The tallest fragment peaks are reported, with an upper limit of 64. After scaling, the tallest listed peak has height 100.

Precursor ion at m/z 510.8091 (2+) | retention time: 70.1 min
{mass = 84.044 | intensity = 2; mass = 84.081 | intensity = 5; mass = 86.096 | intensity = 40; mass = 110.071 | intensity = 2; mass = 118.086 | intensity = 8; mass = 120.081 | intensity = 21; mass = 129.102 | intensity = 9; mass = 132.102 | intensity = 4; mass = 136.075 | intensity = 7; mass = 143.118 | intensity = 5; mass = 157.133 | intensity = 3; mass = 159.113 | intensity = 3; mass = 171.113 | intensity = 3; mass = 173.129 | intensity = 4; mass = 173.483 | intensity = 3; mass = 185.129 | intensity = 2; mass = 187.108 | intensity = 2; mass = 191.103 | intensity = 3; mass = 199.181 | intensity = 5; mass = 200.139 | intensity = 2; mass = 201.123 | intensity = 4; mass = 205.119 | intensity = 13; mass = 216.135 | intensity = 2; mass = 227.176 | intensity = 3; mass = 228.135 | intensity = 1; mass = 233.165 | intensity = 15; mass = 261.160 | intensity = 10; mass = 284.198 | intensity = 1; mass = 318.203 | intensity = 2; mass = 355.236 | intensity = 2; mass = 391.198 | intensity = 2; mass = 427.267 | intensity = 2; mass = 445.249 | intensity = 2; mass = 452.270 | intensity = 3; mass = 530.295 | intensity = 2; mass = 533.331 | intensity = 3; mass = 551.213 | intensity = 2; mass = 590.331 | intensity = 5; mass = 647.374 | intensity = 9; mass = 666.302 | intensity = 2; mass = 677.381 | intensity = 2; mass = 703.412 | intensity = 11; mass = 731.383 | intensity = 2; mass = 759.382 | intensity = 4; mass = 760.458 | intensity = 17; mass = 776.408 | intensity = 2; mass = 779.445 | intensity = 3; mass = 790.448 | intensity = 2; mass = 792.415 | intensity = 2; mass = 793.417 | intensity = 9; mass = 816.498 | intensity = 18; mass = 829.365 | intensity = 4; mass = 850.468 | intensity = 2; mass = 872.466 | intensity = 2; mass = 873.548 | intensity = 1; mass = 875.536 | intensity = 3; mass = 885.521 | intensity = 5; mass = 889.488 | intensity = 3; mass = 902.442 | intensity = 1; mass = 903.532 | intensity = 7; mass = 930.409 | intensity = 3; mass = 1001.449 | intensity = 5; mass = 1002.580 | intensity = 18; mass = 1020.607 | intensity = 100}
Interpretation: FLINSKSLV [99%]
Mods: none | Chemical formula: C48H81N11O13 | Monoisotopic mass: 1019.6015 Da | Precursor error: +2.1 ppm | Matched intensity: 60% | Backbone bonds with an ion: 7 of 8 | Protein: Protein downstream neighbor of Son (DONSON, Q9NYP3) | Residues: 414-422 | Organism: Homo sapiens
Interpreted peaks: immonium K-NH3 84.081, immonium L/I 86.096, y1 118.086, immonium F 120.081, a2 233.165, b2 261.160, y3 318.203, b8 2+ 452.270, y5 533.331, y6 647.374, b6 703.412, y7 760.458, b7 790.448, y8 873.548, a8 875.536, b8-H2O 885.521, b8 903.532, parent 1020.607

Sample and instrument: The material is from Homo sapiens. Experimental condition: run type: fraction series; strain: SK-N-MC expressing HLA-A*02:01; material: cells; health: Ewing sarcoma; treatment: untreated; extract: HLA class I peptides (bb7.2 immunoprecipitation); fraction: 5. No enzymatic digestion preceded the measurement of these peptides. Instrument = Orbitrap Fusion.